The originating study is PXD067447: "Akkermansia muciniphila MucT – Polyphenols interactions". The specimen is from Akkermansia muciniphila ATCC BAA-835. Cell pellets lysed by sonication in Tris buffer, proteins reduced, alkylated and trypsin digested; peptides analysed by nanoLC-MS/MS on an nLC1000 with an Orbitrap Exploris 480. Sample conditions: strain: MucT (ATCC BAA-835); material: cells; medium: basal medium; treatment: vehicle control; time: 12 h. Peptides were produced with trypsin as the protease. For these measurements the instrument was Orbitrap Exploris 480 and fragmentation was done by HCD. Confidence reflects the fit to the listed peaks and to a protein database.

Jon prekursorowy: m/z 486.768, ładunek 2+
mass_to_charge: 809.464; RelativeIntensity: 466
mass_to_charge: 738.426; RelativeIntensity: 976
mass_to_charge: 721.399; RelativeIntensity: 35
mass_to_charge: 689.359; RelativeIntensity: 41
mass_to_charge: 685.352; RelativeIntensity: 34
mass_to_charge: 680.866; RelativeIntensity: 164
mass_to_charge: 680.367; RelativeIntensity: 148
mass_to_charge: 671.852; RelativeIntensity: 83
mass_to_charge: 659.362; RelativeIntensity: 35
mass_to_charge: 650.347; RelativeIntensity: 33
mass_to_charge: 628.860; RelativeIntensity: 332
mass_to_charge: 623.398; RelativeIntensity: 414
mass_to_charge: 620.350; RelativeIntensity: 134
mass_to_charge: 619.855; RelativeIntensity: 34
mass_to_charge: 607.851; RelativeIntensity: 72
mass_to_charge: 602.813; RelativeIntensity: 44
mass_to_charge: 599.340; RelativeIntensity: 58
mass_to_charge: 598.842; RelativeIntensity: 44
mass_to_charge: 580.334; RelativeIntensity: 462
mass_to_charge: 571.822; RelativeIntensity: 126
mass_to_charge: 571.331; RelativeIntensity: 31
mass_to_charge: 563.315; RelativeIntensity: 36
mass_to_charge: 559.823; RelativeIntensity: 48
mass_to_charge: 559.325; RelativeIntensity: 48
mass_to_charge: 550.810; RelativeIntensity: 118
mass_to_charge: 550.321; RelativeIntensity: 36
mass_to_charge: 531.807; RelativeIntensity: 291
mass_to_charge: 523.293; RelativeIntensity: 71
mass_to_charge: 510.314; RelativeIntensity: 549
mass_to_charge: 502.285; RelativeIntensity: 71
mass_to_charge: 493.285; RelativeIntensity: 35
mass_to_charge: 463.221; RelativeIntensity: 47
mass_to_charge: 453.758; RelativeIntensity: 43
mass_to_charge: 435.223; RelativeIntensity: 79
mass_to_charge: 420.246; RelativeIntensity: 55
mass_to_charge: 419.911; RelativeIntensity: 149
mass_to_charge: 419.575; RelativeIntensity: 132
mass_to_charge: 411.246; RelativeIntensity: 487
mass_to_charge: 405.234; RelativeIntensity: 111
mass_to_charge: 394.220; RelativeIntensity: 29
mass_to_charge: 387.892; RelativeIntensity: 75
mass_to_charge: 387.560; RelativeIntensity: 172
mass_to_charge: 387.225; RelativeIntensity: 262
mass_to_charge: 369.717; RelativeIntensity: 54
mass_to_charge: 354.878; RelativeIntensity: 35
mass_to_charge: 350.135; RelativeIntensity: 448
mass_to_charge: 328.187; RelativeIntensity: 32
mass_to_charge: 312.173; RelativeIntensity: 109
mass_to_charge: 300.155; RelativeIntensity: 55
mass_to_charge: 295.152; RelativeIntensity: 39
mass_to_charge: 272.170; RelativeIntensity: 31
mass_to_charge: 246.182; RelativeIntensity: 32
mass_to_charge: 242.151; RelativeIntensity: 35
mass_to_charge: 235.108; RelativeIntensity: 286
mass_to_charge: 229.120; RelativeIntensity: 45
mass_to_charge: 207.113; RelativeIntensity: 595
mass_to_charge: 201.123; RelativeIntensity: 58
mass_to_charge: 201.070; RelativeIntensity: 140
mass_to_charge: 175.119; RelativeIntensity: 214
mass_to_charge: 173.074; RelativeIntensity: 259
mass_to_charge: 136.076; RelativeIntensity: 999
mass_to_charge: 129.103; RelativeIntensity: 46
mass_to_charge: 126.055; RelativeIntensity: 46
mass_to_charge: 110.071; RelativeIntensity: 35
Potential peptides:
1. YADLVVHR (secure)
Formula: C44H69N13O12 | Calculated mass: 971.5189 Da | Intensity explained: 59% | Bond coverage: 6 of 7 | Source protein: Ribonuclease R (rnr, B2UQL2) | Organism: Akkermansia muciniphila | Precursor neutral mass: 971.521 Da | Order not fixed by the main ion series: V6-H7
Fragment annotation:
mass_to_charge: 809.464; RelativeIntensity: 466; ann: y7
mass_to_charge: 738.426; RelativeIntensity: 976; ann: y6
mass_to_charge: 721.399; RelativeIntensity: 35; ann: y6-NH3
mass_to_charge: 689.359; RelativeIntensity: 41; ann: ?
mass_to_charge: 685.352; RelativeIntensity: 34; ann: ?
mass_to_charge: 680.866; RelativeIntensity: 164; ann: ?
mass_to_charge: 680.367; RelativeIntensity: 148; ann: ?
mass_to_charge: 671.852; RelativeIntensity: 83; ann: ?
mass_to_charge: 659.362; RelativeIntensity: 35; ann: ?
mass_to_charge: 650.347; RelativeIntensity: 33; ann: ?
mass_to_charge: 628.860; RelativeIntensity: 332; ann: ?
mass_to_charge: 623.398; RelativeIntensity: 414; ann: y5
mass_to_charge: 620.350; RelativeIntensity: 134; ann: ?
mass_to_charge: 619.855; RelativeIntensity: 34; ann: ?
mass_to_charge: 607.851; RelativeIntensity: 72; ann: ?
mass_to_charge: 602.813; RelativeIntensity: 44; ann: ?
mass_to_charge: 599.340; RelativeIntensity: 58; ann: ?
mass_to_charge: 598.842; RelativeIntensity: 44; ann: ?
mass_to_charge: 580.334; RelativeIntensity: 462; ann: ?
mass_to_charge: 571.822; RelativeIntensity: 126; ann: ?
mass_to_charge: 571.331; RelativeIntensity: 31; ann: ?
mass_to_charge: 563.315; RelativeIntensity: 36; ann: ?
mass_to_charge: 559.823; RelativeIntensity: 48; ann: ?
mass_to_charge: 559.325; RelativeIntensity: 48; ann: ?
mass_to_charge: 550.810; RelativeIntensity: 118; ann: ?
mass_to_charge: 550.321; RelativeIntensity: 36; ann: ?
mass_to_charge: 531.807; RelativeIntensity: 291; ann: ?
mass_to_charge: 523.293; RelativeIntensity: 71; ann: ?
mass_to_charge: 510.314; RelativeIntensity: 549; ann: y4
mass_to_charge: 502.285; RelativeIntensity: 71; ann: ?
mass_to_charge: 493.285; RelativeIntensity: 35; ann: y4-NH3
mass_to_charge: 463.221; RelativeIntensity: 47; ann: b4
mass_to_charge: 453.758; RelativeIntensity: 43; ann: ?
mass_to_charge: 435.223; RelativeIntensity: 79; ann: a4
mass_to_charge: 420.246; RelativeIntensity: 55; ann: ?
mass_to_charge: 419.911; RelativeIntensity: 149; ann: ?
mass_to_charge: 419.575; RelativeIntensity: 132; ann: ?
mass_to_charge: 411.246; RelativeIntensity: 487; ann: y3
mass_to_charge: 405.234; RelativeIntensity: 111; ann: y7^2
mass_to_charge: 394.220; RelativeIntensity: 29; ann: y3-NH3
mass_to_charge: 387.892; RelativeIntensity: 75; ann: ?
mass_to_charge: 387.560; RelativeIntensity: 172; ann: ?
mass_to_charge: 387.225; RelativeIntensity: 262; ann: ?
mass_to_charge: 369.717; RelativeIntensity: 54; ann: y6^2
mass_to_charge: 354.878; RelativeIntensity: 35; ann: ?
mass_to_charge: 350.135; RelativeIntensity: 448; ann: b3
mass_to_charge: 328.187; RelativeIntensity: 32; ann: internal-DLV
mass_to_charge: 312.173; RelativeIntensity: 109; ann: ?
mass_to_charge: 300.155; RelativeIntensity: 55; ann: internal-ADL
mass_to_charge: 295.152; RelativeIntensity: 39; ann: y2-NH3
mass_to_charge: 272.170; RelativeIntensity: 31; ann: ?
mass_to_charge: 246.182; RelativeIntensity: 32; ann: ?
mass_to_charge: 242.151; RelativeIntensity: 35; ann: ?
mass_to_charge: 235.108; RelativeIntensity: 286; ann: b2
mass_to_charge: 229.120; RelativeIntensity: 45; ann: internal-DL
mass_to_charge: 207.113; RelativeIntensity: 595; ann: a2
mass_to_charge: 201.123; RelativeIntensity: 58; ann: internal-DL-CO
mass_to_charge: 201.070; RelativeIntensity: 140; ann: ?
mass_to_charge: 175.119; RelativeIntensity: 214; ann: y1
mass_to_charge: 173.074; RelativeIntensity: 259; ann: ?
mass_to_charge: 136.076; RelativeIntensity: 999; ann: imm. Y
mass_to_charge: 129.103; RelativeIntensity: 46; ann: ?
mass_to_charge: 126.055; RelativeIntensity: 46; ann: ?
mass_to_charge: 110.071; RelativeIntensity: 35; ann: imm. H